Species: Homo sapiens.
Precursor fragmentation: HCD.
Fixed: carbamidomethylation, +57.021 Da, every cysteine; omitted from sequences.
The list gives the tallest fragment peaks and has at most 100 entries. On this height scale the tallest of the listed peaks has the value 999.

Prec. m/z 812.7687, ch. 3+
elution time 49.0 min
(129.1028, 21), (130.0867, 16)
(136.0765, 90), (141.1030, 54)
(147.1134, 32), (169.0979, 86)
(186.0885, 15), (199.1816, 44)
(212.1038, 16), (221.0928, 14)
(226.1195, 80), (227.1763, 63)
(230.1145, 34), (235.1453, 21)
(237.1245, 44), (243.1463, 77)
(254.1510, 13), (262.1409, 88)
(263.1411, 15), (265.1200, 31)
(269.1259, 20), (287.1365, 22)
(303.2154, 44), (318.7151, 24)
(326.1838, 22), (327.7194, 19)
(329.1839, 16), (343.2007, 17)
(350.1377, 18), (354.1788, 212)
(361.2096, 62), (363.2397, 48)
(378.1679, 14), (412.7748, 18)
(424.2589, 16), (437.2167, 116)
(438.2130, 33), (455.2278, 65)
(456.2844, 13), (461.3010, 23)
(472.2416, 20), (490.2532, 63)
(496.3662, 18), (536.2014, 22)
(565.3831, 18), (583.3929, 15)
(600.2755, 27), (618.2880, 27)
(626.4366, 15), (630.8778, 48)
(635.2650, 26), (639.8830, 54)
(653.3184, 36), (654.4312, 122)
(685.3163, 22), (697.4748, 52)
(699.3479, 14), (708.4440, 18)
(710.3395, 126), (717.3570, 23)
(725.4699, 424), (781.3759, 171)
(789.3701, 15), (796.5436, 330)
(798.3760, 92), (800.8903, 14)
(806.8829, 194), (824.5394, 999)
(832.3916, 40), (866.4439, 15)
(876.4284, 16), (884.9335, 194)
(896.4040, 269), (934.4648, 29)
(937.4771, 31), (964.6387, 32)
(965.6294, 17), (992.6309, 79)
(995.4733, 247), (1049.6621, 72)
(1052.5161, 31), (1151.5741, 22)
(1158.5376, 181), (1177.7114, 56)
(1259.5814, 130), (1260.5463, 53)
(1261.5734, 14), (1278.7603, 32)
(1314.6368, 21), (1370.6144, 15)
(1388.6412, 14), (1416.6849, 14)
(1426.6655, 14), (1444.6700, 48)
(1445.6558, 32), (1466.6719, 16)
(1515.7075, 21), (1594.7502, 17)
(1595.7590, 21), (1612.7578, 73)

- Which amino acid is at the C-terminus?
  Residue: lysine (K).

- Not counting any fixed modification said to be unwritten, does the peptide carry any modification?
  None.

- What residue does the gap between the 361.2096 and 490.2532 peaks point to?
  gap=129.0436; residue=glutamate (E); residue mass=129.0426

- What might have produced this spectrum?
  {"RLLLSAAVPAGQTYVDAGYEVDK": "99%"}

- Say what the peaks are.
  129.1028 y_1-H2O, 130.0867 y_1-NH3, 136.0765 imm(Y), 141.1030 internal-PA-CO, 147.1134 y_1, 169.0979 internal-PA, 186.0885 internal-GQ, 199.1816 internal-LL-CO, 212.1038 internal-QT-H2O, 221.0928 internal-GY, 226.1195 internal-PAG, 227.1763 internal-LL, 230.1145 internal-QT, 235.1453 internal-YV-CO, 237.1245 internal-TY-CO, 262.1409 y_2, 263.1411 internal-YV, 265.1200 internal-TY, 269.1259 internal-GQT-H2O, 287.1365 internal-GQT, 318.7151 b_6-H2O++, 327.7194 b_6++, 329.1839 internal-SAAV, 343.2007 y_3-H2O, 350.1377 internal-GYE, 354.1788 internal-PAGQ, 361.2096 y_3, 363.2397 b_7++, 378.1679 internal-YVD, 412.7748 b_8++, 455.2278 internal-PAGQT, 461.3010 b_9++, 472.2416 y_4-H2O, 490.2532 y_4, 496.3662 b_4, 565.3831 b_5-H2O, 583.3929 b_5, 618.2880 internal-PAGQTY, 626.4366 a_6, 630.8778 b_13-H2O++, 639.8830 b_13++, 653.3184 y_5, 654.4312 b_6, 685.3163 y_12-H2O++, 697.4748 a_7, 708.4440 b_7-NH3, 710.3395 y_6, 725.4699 b_7, 781.3759 y_7, 796.5436 a_8, 798.3760 y_15-NH3++, 806.8829 y_15++, 824.5394 b_8, 896.4040 y_8, 964.6387 a_10, 992.6309 b_10, 995.4733 y_9, 1158.5376 y_10, 1177.7114 b_12, 1259.5814 y_11, 1278.7603 b_13, 1370.6144 y_12-NH3, 1426.6655 y_13-H2O, 1444.6700 y_13, 1515.7075 y_14, 1594.7502 y_15-H2O, 1595.7590 y_15-H2O isotope, 1612.7578 y_15

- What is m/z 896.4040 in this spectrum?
  The peak at m/z 896.4040 is the ion y_8, which here means the last 8 residues (DAGYEVDK), charge 1+.